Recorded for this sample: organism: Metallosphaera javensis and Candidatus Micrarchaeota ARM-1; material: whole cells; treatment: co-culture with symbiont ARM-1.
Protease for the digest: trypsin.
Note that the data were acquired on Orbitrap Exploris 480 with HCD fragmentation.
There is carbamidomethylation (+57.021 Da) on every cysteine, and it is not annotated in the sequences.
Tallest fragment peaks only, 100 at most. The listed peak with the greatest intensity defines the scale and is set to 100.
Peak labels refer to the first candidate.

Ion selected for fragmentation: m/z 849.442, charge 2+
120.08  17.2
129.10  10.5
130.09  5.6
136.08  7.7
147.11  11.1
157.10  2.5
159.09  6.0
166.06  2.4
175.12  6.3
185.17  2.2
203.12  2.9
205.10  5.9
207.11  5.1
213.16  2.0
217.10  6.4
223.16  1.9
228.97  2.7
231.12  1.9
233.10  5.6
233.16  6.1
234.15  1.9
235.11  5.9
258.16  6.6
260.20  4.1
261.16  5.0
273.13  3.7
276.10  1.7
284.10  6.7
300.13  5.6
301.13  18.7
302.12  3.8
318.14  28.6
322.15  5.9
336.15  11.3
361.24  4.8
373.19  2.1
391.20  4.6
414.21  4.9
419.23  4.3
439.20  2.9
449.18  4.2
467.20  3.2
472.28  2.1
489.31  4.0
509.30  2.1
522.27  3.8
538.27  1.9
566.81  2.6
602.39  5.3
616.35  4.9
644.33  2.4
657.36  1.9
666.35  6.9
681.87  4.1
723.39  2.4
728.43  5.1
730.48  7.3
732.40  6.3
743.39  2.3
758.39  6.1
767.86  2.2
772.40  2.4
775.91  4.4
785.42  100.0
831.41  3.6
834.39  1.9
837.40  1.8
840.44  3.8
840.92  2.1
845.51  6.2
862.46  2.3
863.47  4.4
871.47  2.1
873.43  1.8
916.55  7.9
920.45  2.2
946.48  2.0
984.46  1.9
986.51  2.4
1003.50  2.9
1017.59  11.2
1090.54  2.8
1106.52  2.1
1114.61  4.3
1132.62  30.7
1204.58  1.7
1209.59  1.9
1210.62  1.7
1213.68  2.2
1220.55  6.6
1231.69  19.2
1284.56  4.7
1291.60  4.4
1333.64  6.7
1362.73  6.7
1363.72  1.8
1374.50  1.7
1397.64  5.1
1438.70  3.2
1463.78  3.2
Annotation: -
Suggested sequence: unknown